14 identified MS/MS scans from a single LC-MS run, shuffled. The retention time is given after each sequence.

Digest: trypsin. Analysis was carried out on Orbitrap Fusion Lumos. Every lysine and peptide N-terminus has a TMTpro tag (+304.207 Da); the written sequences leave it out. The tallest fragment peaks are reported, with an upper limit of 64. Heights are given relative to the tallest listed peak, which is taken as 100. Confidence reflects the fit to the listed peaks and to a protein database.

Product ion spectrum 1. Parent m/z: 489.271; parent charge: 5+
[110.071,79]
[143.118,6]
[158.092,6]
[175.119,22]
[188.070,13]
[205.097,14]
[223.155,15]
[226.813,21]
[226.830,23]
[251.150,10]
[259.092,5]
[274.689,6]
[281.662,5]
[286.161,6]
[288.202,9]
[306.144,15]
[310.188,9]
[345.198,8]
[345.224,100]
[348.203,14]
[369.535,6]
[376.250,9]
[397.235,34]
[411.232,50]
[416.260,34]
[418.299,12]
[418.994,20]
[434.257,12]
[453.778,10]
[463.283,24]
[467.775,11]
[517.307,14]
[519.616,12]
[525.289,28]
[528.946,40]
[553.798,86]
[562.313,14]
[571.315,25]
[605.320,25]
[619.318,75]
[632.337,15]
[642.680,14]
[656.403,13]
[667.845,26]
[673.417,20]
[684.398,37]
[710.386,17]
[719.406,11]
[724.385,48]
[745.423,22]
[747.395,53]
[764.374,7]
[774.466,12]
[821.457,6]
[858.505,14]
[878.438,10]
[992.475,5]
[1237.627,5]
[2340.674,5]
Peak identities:
175.119 → y1 +R
288.202 → y2 +L
345.224 → y3 +G
416.260 → y4 +A
517.307 → y5 +T
632.337 → y6 +D
745.423 → y7 +I
858.505 → y8 +I
434.257 → b1 +E
571.315 → b2 +H
286.161 → b2^2
684.398 → b3 +I
821.457 → b4 +H
411.232 → b4^2
467.775 → b5^2 +I
525.289 → b6^2 +D
553.798 → b7^2 +G
369.535 → b7^3
1237.627 → b8 +M
619.318 → b8^2
667.845 → b9^2 +P
724.385 → b10^2 +L
528.946 → b11^3 +H
642.680 → b14^3 +IID
158.092 → y1-17
656.403 → a3
223.155 → HI-28 internal
251.150 → HI internal
348.203 → PLH internal
110.071 → imm. H
Peptide: EHIHIDGMPLHIIDTAGLR (0.99)
tR = 74.3 min

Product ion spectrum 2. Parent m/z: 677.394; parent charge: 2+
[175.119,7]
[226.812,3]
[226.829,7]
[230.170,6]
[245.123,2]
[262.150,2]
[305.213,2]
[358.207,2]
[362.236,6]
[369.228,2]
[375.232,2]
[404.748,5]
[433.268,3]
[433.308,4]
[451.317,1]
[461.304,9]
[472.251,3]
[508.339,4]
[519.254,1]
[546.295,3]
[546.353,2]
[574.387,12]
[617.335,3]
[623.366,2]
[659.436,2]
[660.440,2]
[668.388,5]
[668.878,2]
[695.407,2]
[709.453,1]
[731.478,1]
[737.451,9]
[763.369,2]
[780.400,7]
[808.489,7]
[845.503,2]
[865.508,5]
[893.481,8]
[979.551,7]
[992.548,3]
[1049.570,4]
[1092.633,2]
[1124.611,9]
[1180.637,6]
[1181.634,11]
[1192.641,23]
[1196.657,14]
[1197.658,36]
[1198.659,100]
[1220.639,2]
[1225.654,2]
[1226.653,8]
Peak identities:
175.119 → y1 +R
262.150 → y2 +S
375.232 → y3 +L
546.295 → y5 +GN
617.335 → y6 +A
780.400 → y7 +Y
893.481 → y8 +I
992.548 → y9 +V
362.236 → b1 +G
461.304 → b2 +V
574.387 → b3 +I
737.451 → b4 +Y
808.489 → b5 +A
865.508 → b6 +G
979.551 → b7 +N
1092.633 → b8 +L
245.123 → y2-17
358.207 → y3-17
472.251 → y4-17
763.369 → y7-17
433.308 → a2
709.453 → a4
668.388 → p-18^2
668.878 → p-17^2
305.213 → intact tag
Peptide: GVIYAGNLSR (0.99)
tR = 55.5 min

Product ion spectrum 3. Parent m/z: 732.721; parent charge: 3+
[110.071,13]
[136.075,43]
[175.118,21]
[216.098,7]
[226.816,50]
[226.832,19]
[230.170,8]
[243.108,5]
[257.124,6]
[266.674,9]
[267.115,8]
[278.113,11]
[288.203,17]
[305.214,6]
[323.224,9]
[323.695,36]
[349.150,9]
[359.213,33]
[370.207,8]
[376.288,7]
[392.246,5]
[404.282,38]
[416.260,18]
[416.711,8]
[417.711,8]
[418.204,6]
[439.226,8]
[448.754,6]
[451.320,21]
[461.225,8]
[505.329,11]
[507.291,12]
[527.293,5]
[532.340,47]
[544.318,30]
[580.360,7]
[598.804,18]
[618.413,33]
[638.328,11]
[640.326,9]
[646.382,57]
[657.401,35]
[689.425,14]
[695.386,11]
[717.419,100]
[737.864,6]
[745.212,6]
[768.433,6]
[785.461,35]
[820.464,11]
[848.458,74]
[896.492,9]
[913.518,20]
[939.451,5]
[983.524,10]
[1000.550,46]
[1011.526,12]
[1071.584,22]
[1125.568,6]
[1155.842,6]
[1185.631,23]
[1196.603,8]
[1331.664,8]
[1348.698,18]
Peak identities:
175.118 → y1 +R
288.203 → y2 +I
416.260 → y3 +Q
544.318 → y4 +Q
657.401 → y5 +L
785.461 → y6 +Q
913.518 → y7 +Q
1000.550 → y8 +S
1071.584 → y9 +A
1185.631 → y10 +N
1348.698 → y11 +Y
404.282 → b1 +V
532.340 → b2 +Q
646.382 → b3 +N
717.419 → b4 +A
848.458 → b5 +M
1011.526 → b6 +Y
1125.568 → b7 +N
1196.603 → b8 +A
527.293 → y4-17
768.433 → y6-17
896.492 → y7-17
448.754 → y7-17^2
983.524 → y8-17
1331.664 → y11-17
376.288 → a1
689.425 → a4
820.464 → a5
216.098 → SQ internal
243.108 → QN internal
257.124 → QQ internal
278.113 → YN internal
349.150 → YNA internal
370.207 → QQL internal
136.075 → imm. Y
305.214 → intact tag
Peptide: VQNAMYNASQQLQQIR (0.99)
tR = 71.8 min

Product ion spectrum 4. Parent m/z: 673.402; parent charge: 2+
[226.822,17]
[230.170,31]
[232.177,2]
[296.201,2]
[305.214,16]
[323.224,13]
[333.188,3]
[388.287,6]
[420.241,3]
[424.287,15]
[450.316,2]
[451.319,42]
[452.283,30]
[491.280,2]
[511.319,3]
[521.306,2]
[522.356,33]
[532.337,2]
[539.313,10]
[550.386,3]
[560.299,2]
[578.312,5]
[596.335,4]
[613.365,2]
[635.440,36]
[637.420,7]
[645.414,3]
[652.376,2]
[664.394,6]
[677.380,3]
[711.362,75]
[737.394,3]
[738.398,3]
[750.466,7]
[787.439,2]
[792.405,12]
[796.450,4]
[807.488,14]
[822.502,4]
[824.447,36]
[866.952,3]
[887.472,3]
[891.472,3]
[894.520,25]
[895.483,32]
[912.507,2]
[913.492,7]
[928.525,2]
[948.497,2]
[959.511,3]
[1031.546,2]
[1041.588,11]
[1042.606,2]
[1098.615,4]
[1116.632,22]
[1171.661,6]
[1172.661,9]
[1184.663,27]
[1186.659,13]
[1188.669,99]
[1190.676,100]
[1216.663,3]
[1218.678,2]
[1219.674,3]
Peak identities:
451.319 → y1 +K
522.356 → y2 +A
635.440 → y3 +I
750.466 → y4 +D
807.488 → y5 +G
894.520 → y6 +S
452.283 → b1 +F
539.313 → b2 +S
596.335 → b3 +G
711.362 → b4 +D
824.447 → b5 +I
895.483 → b6 +A
521.306 → b2-18
424.287 → a1
511.319 → a2
796.450 → a5
664.394 → p-18^2
305.214 → intact tag
Peptide: FSGDIAK (0.99)
tR = 57.8 min

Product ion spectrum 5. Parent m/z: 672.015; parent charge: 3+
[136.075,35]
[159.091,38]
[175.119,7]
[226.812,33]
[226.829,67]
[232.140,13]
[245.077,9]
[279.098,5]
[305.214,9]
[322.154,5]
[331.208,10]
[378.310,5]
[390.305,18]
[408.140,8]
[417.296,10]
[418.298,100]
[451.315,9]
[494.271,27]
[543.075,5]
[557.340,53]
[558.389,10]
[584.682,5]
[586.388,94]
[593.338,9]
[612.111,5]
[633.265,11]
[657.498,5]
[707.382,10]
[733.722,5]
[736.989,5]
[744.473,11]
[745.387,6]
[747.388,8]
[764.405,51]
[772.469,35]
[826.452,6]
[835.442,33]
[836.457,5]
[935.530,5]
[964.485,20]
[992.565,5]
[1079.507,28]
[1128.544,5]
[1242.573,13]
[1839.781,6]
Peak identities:
175.119 → y1 +R
232.140 → y2 +G
331.208 → y3 +V
494.271 → y4 +Y
593.338 → y5 +V
707.382 → y6 +N
764.405 → y7 +G
835.442 → y8 +A
964.485 → y9 +E
1079.507 → y10 +D
1242.573 → y11 +Y
418.298 → b1 +I
586.388 → b3 +PA
772.469 → b4 +W
935.530 → b5 +Y
390.305 → a1
558.389 → a3
744.473 → a4
245.077 → DE internal
279.098 → YD internal
408.140 → YDE internal
633.265 → PAWYD internal
136.075 → imm. Y
159.091 → imm. W
305.214 → intact tag
Peptide: IPAWYDEAGNVYVGR (0.99)
tR = 78.7 min

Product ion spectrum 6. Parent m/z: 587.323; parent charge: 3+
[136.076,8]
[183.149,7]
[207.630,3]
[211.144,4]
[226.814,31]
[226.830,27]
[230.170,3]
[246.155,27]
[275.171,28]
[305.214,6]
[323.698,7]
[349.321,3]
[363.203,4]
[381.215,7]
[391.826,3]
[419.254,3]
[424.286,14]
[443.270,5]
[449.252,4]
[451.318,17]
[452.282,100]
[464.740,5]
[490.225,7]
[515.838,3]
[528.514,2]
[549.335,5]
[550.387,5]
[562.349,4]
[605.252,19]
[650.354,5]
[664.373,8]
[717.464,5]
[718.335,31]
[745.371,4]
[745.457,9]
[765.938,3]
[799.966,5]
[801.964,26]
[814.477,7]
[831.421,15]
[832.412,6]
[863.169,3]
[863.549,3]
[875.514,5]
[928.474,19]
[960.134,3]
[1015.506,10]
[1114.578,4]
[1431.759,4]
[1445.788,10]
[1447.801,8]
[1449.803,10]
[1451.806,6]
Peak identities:
246.155 → y2 +AR
490.225 → y4 +ED
605.252 → y5 +D
718.335 → y6 +L
831.421 → y7 +L
928.474 → y8 +P
464.740 → y8^2
1015.506 → y9 +S
1114.578 → y10 +V
452.282 → b1 +F
549.335 → b2 +P
745.457 → b4 +PV
814.477 → b5-18
424.286 → a1
717.464 → a4
183.149 → PL-28 internal
211.144 → PL internal
381.215 → PPVS internal
305.214 → intact tag
Peptide: FPPVSPLLDEDAR (0.99)
tR = 82.1 min

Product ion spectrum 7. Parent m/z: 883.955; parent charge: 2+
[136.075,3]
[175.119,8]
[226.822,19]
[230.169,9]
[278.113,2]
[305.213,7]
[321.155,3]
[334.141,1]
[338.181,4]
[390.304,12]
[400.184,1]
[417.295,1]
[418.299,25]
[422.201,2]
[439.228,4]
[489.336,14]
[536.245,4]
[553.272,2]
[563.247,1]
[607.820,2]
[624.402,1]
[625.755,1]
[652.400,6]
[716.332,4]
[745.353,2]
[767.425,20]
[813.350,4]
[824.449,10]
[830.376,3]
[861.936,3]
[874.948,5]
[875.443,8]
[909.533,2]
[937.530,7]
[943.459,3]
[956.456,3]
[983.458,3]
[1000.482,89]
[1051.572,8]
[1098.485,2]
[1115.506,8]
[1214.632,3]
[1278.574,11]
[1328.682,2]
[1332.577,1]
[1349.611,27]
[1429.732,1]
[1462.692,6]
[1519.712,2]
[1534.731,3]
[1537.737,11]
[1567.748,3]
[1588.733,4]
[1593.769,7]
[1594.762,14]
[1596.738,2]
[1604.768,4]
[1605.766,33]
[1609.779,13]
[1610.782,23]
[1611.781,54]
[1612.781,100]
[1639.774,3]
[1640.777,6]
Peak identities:
175.119 → y1 +R
338.181 → y2 +Y
439.228 → y3 +T
553.272 → y4 +N
716.332 → y5 +Y
830.376 → y6 +N
943.459 → y7 +L
1000.482 → y8 +G
1115.506 → y9 +D
1278.574 → y10 +Y
1349.611 → y11 +A
418.299 → b1 +L
489.336 → b2 +A
652.400 → b3 +Y
767.425 → b4 +D
824.449 → b5 +G
937.530 → b6 +L
1051.572 → b7 +N
1214.632 → b8 +Y
1328.682 → b9 +N
1429.732 → b10 +T
321.155 → y2-17
422.201 → y3-17
536.245 → y4-17
813.350 → y6-17
983.458 → y8-17
1098.485 → y9-17
1332.577 → y11-17
390.304 → a1
624.402 → a3
909.533 → a6
874.948 → p-18^2
875.443 → p-17^2
278.113 → NY internal
400.184 → DGLN internal
136.075 → imm. Y
305.213 → intact tag
Peptide: LAYDGLNYNTYR (0.99)
tR = 65.7 min

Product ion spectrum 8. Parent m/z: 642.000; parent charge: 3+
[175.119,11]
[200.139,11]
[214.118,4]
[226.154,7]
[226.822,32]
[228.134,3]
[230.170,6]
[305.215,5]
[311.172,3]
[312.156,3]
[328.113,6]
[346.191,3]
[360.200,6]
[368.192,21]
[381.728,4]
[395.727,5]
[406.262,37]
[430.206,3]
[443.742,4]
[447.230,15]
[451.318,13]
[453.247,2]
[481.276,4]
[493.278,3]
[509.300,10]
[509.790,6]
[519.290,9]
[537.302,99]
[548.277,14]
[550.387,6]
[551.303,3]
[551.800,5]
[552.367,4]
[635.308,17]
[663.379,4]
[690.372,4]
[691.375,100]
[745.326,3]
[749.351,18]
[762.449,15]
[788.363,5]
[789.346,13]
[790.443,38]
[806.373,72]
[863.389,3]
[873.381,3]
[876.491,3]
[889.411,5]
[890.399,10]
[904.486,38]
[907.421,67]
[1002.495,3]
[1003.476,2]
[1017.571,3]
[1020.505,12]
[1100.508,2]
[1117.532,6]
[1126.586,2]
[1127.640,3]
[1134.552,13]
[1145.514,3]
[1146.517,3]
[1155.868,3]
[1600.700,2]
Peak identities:
175.119 → y1 +R
360.200 → y3 +GQ
447.230 → y4 +S
548.277 → y5 +T
635.308 → y6 +S
749.351 → y7 +N
806.373 → y8 +G
907.421 → y9 +T
1020.505 → y10 +L
1134.552 → y11 +N
406.262 → b1 +T
537.302 → b2 +M
691.375 → b4 +PG
790.443 → b5 +V
904.486 → b6 +N
1017.571 → b7 +L
430.206 → y4-17
788.363 → y8-18
789.346 → y8-17
889.411 → y9-18
890.399 → y9-17
1002.495 → y10-18
1003.476 → y10-17
519.290 → b2-18
663.379 → a4
762.449 → a5
876.491 → a6
200.139 → NL-28 internal
214.118 → VN internal
228.134 → NL internal
368.192 → PGVN internal
481.276 → PGVNL internal
305.215 → intact tag
Peptide: TMPGVNLTGNSTSGQR (0.99)
tR = 55.2 min

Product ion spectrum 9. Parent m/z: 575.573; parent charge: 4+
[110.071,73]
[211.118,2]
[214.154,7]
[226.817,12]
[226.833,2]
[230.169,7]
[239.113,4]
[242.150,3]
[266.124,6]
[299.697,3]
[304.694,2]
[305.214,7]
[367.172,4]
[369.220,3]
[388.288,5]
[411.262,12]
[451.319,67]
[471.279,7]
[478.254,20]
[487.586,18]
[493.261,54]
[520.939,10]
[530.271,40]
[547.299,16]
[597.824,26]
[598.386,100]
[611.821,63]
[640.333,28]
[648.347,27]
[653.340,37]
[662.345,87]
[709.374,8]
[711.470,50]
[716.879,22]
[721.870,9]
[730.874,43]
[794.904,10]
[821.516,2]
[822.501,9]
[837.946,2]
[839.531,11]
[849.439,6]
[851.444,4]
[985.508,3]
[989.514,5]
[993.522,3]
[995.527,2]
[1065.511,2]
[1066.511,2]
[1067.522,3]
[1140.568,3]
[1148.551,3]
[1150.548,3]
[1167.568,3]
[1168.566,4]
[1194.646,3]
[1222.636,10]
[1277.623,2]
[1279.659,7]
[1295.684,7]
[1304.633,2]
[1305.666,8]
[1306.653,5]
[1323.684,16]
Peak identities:
451.319 → y1 +K
598.386 → y2 +F
299.697 → y2^2
711.470 → y3 +L
839.531 → y4 +Q
304.694 → b2^2 +FR
369.220 → b3^2 +E
547.299 → b6^2 +ELN
1222.636 → b7 +E
611.821 → b7^2
1323.684 → b8 +T
662.345 → b8^2
730.874 → b9^2 +H
487.586 → b9^3
794.904 → b10^2 +Q
530.271 → b10^3
851.444 → b11^2 +L
821.516 → y4-18
822.501 → y4-17
849.439 → b4-17
1305.666 → b8-18
1306.653 → b8-17
653.340 → b8-18^2
721.870 → b9-18^2
1194.646 → a7
1295.684 → a8
211.118 → TH-28 internal
214.154 → QL-28 internal
239.113 → TH internal
242.150 → QL internal
266.124 → HQ internal
367.172 → THQ internal
110.071 → imm. H
305.214 → intact tag
Peptide: FREELNETHQLFK (0.99)
tR = 65.8 min

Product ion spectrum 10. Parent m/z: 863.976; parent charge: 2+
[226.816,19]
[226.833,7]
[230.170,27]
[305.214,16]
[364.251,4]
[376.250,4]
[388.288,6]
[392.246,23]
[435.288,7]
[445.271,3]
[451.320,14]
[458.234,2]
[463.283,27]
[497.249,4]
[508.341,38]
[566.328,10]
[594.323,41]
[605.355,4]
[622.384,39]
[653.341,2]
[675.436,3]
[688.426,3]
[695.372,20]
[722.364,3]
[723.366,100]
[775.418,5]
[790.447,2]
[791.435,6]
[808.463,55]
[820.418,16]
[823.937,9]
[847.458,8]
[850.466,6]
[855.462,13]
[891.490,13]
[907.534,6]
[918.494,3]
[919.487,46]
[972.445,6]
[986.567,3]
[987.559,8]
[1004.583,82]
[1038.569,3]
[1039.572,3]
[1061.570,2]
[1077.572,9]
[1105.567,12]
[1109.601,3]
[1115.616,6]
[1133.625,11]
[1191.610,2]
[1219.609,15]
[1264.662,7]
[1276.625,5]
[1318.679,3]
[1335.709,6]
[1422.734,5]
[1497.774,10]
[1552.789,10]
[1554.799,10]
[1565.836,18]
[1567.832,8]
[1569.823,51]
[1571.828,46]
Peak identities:
451.320 → y1 +K
508.341 → y2 +G
622.384 → y3 +N
808.463 → y4 +W
907.534 → y5 +V
1004.583 → y6 +P
1133.625 → y7 +E
1264.662 → y8 +M
1335.709 → y9 +A
392.246 → b1 +S
463.283 → b2 +A
594.323 → b3 +M
723.366 → b4 +E
820.418 → b5 +P
919.487 → b6 +V
1105.567 → b7 +W
1219.609 → b8 +N
1276.625 → b9 +G
605.355 → y3-17
790.447 → y4-18
791.435 → y4-17
987.559 → y6-17
1115.616 → y7-18
1318.679 → y9-17
445.271 → b2-18
364.251 → a1
435.288 → a2
566.328 → a3
695.372 → a4
891.490 → a6
1077.572 → a7
1191.610 → a8
855.462 → p-17^2
497.249 → PVWN internal
305.214 → intact tag
Peptide: SAMEPVWNGK (0.99)
tR = 64.0 min

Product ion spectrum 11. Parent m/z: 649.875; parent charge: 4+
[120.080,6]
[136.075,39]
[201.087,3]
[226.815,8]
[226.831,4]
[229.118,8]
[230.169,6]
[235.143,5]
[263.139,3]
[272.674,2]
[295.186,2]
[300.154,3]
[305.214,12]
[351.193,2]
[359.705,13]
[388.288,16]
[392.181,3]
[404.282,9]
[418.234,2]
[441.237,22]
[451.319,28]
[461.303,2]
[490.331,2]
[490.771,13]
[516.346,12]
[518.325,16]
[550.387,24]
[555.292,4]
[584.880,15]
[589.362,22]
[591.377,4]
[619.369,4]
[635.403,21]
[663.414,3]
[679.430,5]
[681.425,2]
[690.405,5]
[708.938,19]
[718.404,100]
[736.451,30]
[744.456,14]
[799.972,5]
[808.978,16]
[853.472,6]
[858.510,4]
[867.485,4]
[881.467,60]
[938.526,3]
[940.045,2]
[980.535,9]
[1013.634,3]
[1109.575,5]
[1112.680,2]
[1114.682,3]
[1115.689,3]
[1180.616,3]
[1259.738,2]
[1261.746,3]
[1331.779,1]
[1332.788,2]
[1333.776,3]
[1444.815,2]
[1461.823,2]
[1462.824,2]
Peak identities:
451.319 → y1 +K
550.387 → y2 +V
679.430 → y3 +E
736.451 → y4 +G
584.880 → y5^2 +K
635.403 → y6^2 +T
708.938 → y7^2 +F
744.456 → y8^2 +A
808.978 → y9^2 +E
858.510 → y10^2 +V
940.045 → y11^2 +Y
404.282 → b1 +V
518.325 → b2 +N
589.362 → b3 +A
718.404 → b4 +E
881.467 → b5 +Y
980.535 → b6 +V
1109.575 → b7 +E
1180.616 → b8 +A
799.972 → y9-18^2
490.331 → a2
690.405 → a4
853.472 → a5
201.087 → AE internal
229.118 → VE internal
235.143 → YV-28 internal
263.139 → YV internal
300.154 → VEA internal
392.181 → EYV internal
591.377 → TKG internal
619.369 → KGE internal
663.414 → FTK-18 internal
681.425 → FTK internal
120.080 → imm. F
136.075 → imm. Y
305.214 → intact tag
Peptide: VNAEYVEAFTKGEVK (0.99)
tR = 77.5 min

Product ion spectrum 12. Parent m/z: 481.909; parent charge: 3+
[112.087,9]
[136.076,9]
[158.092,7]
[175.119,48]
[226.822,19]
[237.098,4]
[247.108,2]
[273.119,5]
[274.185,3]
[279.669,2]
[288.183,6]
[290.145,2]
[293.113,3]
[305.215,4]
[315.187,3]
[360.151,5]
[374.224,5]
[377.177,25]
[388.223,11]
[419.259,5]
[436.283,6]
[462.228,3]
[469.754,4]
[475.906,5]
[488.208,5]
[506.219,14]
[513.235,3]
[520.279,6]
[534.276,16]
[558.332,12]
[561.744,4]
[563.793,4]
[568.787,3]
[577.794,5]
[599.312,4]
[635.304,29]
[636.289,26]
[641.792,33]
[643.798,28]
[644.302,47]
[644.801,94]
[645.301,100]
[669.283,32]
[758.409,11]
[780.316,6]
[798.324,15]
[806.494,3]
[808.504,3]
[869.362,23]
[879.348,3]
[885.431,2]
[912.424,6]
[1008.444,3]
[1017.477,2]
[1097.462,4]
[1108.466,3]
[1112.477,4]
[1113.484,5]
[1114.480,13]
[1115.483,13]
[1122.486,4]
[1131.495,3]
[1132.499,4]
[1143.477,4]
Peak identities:
175.119 → y1 +R
290.145 → y2 +D
377.177 → y3 +S
506.219 → y4 +E
669.283 → y5 +Y
798.324 → y6 +E
869.362 → y7 +A
513.235 → y8^2 +R
419.259 → b1 +N
288.183 → b2^2 +R
388.223 → b4^2 +AE
469.754 → b5^2 +Y
534.276 → b6^2 +E
577.794 → b7^2 +S
635.304 → b8^2 +D
158.092 → y1-17
273.119 → y2-17
360.151 → y3-17
488.208 → y4-18
780.316 → y6-18
1008.444 → y8-17
558.332 → b2-17
279.669 → b2-17^2
315.187 → b3-17^2
758.409 → b4-17
568.787 → b7-18^2
475.906 → p-18^3
112.087 → imm. R-17
136.076 → imm. Y
305.215 → intact tag
Peptide: NRAEYESDR (0.99)
tR = 22.7 min

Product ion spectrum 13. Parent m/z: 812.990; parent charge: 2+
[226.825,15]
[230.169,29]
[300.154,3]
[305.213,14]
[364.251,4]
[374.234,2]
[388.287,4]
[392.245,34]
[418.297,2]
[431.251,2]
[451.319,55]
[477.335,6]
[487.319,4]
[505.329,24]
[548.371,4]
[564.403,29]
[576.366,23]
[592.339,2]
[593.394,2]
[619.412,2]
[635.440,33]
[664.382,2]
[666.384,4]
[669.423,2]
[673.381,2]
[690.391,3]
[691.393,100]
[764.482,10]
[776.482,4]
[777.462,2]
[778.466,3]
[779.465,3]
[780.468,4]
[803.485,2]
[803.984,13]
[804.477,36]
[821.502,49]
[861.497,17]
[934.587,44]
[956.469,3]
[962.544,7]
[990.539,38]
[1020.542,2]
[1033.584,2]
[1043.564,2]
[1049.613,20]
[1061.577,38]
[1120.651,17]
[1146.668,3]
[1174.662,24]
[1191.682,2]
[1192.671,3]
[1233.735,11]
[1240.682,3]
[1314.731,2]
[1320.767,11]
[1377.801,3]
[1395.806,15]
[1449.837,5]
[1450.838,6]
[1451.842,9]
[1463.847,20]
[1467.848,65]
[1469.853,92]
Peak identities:
451.319 → y1 +K
564.403 → y2 +L
635.440 → y3 +A
764.482 → y4 +E
821.502 → y5 +G
934.587 → y6 +I
1049.613 → y7 +D
1120.651 → y8 +A
1233.735 → y9 +L
392.245 → b1 +S
505.329 → b2 +L
576.366 → b3 +A
691.393 → b4 +D
804.477 → b5 +I
861.497 → b6 +G
990.539 → b7 +E
1061.577 → b8 +A
1174.662 → b9 +L
803.485 → y5-18
487.319 → b2-18
673.381 → b4-18
1043.564 → b8-18
364.251 → a1
477.335 → a2
548.371 → a3
776.482 → a5
962.544 → a7
1033.584 → a8
1146.668 → a9
803.984 → p-18^2
300.154 → LAD internal
305.213 → intact tag
Peptide: SLADIGEALK (0.99)
tR = 78.5 min

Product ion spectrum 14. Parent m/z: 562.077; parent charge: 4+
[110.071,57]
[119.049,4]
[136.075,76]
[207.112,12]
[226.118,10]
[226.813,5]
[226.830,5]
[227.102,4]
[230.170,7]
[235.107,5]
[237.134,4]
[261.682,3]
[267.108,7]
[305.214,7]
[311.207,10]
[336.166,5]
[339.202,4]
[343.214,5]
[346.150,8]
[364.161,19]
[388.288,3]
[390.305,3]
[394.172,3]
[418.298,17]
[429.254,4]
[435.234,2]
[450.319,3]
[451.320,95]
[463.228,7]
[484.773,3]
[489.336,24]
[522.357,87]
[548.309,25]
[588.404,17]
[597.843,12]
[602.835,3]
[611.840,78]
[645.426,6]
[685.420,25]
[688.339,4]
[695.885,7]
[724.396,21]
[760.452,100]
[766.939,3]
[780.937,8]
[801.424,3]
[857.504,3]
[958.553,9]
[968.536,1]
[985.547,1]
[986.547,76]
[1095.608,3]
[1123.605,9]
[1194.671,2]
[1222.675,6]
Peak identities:
451.320 → y1 +K
522.357 → y2 +A
261.682 → y2^2
685.420 → y3 +Y
343.214 → y3^2
418.298 → b1 +L
489.336 → b2 +A
588.404 → b3 +V
645.426 → b4 +G
760.452 → b5 +D
857.504 → b6 +P
986.547 → b7 +E
1123.605 → b8 +H
1222.675 → b9 +V
611.840 → b9^2
695.885 → b11^2 +PA
724.396 → b12^2 +G
780.937 → b13^2 +I
968.536 → b7-18
602.835 → b9-18^2
390.305 → a1
958.553 → a7
1095.608 → a8
1194.671 → a9
207.112 → YA-28 internal
226.118 → PAG internal
227.102 → PE internal
235.107 → YA internal
237.134 → HV internal
267.108 → EH internal
339.202 → PAGI internal
346.150 → PEH-18 internal
364.161 → PEH internal
463.228 → PEHV internal
110.071 → imm. H
136.075 → imm. Y
305.214 → intact tag
Peptide: LAVGDPEHVPAGIYAK (0.99)
tR = 67.9 min